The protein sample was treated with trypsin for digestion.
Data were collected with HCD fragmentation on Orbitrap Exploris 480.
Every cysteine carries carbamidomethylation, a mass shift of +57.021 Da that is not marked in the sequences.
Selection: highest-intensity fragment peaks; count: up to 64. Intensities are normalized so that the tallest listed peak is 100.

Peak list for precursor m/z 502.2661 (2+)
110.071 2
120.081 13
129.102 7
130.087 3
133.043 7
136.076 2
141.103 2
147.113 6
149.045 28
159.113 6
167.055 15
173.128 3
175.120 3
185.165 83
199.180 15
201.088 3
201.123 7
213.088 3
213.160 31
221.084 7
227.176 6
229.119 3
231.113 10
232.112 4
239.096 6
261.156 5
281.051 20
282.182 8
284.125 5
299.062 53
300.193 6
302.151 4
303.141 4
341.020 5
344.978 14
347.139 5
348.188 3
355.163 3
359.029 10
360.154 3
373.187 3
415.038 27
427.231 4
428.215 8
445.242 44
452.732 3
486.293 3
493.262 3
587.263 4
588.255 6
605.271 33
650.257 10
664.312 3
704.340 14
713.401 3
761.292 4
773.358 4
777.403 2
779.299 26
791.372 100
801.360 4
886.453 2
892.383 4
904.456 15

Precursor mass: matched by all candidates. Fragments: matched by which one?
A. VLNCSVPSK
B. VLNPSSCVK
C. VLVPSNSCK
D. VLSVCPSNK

Answer D: VLSVCPSNK. Per candidate, the matched b and y ions number 5 for A, 5 for B, 5 for C and 12 for D.

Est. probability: 99%
Labelled peaks: {"129.102": "y1-H2O", "130.087": "y1-NH3", "133.043": "Imm-C(cam)", "147.113": "y1", "173.128": "internal LS-CO", "185.165": "a2", "201.123": "internal LS", "213.160": "b2", "261.156": "y2", "282.182": "b3-H2O", "300.193": "b3", "303.141": "y5^2", "347.139": "internal SVC", "348.188": "y3", "427.231": "y4-H2O", "428.215": "y4-NH3", "445.242": "y4", "452.732": "y8^2", "493.262": "prec-H2O^2", "587.263": "y5-H2O", "605.271": "y5", "704.340": "y6", "773.358": "y7-H2O", "791.372": "y7", "886.453": "y8-H2O", "904.456": "y8"}